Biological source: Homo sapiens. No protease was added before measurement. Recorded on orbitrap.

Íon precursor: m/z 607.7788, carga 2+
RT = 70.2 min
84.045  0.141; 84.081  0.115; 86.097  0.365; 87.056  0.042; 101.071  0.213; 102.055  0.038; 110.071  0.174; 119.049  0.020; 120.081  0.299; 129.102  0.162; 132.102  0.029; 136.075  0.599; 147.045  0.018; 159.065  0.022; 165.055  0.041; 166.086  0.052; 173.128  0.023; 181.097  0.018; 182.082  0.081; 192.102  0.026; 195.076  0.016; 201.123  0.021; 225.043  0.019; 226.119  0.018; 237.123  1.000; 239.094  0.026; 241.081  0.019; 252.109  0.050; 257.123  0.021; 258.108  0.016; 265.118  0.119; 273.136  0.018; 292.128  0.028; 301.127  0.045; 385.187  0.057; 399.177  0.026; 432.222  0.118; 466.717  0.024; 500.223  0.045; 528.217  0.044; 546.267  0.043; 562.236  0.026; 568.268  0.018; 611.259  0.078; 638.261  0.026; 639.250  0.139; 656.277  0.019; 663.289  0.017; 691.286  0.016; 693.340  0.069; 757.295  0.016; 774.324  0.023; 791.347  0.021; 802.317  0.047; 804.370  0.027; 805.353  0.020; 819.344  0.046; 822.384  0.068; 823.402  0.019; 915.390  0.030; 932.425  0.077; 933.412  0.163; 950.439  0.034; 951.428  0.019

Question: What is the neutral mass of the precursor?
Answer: Subtract 1.00728 from the m/z and multiply the result by 2: 1213.543 Da.

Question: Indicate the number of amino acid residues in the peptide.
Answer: Residue count: 9.

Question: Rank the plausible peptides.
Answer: TYQEFNHYL, 99%

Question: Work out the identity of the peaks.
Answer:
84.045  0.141 [E-H2O immonium]; 84.081  0.115 [?]; 86.097  0.365 [L/I immonium]; 87.056  0.042 [N immonium]; 101.071  0.213 [Q immonium]; 102.055  0.038 [E immonium]; 110.071  0.174 [H immonium]; 119.049  0.020 [?]; 120.081  0.299 [F immonium]; 129.102  0.162 [?]; 132.102  0.029 [y1]; 136.075  0.599 [Y immonium]; 147.045  0.018 [?]; 159.065  0.022 [?]; 165.055  0.041 [?]; 166.086  0.052 [?]; 173.128  0.023 [?]; 181.097  0.018 [?]; 182.082  0.081 [?]; 192.102  0.026 [?]; 195.076  0.016 [?]; 201.123  0.021 [?]; 225.043  0.019 [?]; 226.119  0.018 [?]; 237.123  1.000 [a2]; 239.094  0.026 [?]; 241.081  0.019 [?]; 252.109  0.050 [int NH]; 257.123  0.021 [?]; 258.108  0.016 [int QE]; 265.118  0.119 [b2]; 273.136  0.018 [int HY-CO]; 292.128  0.028 [int YQ]; 301.127  0.045 [int HY]; 385.187  0.057 [?]; 399.177  0.026 [int FNH]; 432.222  0.118 [y3]; 466.717  0.024 [y7-H2O++]; 500.223  0.045 [?]; 528.217  0.044 [int EFNH]; 546.267  0.043 [y4]; 562.236  0.026 [?]; 568.268  0.018 [?]; 611.259  0.078 [?]; 638.261  0.026 [?]; 639.250  0.139 [?]; 656.277  0.019 [?]; 663.289  0.017 [?]; 691.286  0.016 [?]; 693.340  0.069 [y5]; 757.295  0.016 [?]; 774.324  0.023 [?]; 791.347  0.021 [?]; 802.317  0.047 [?]; 804.370  0.027 [y6-H2O]; 805.353  0.020 [y6-NH3]; 819.344  0.046 [?]; 822.384  0.068 [y6]; 823.402  0.019 [?]; 915.390  0.030 [?]; 932.425  0.077 [y7-H2O]; 933.412  0.163 [y7-NH3]; 950.439  0.034 [y7]; 951.428  0.019 [?]

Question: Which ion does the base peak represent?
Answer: For m/z 237.123, the assignment is a2: the first 2 residues (TY), charge 1+, minus CO.

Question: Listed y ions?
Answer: y1, y3, y4, y5, y6 and y7.

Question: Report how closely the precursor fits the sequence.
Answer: The error is +2.2 ppm relative to the theoretical m/z of 607.7775.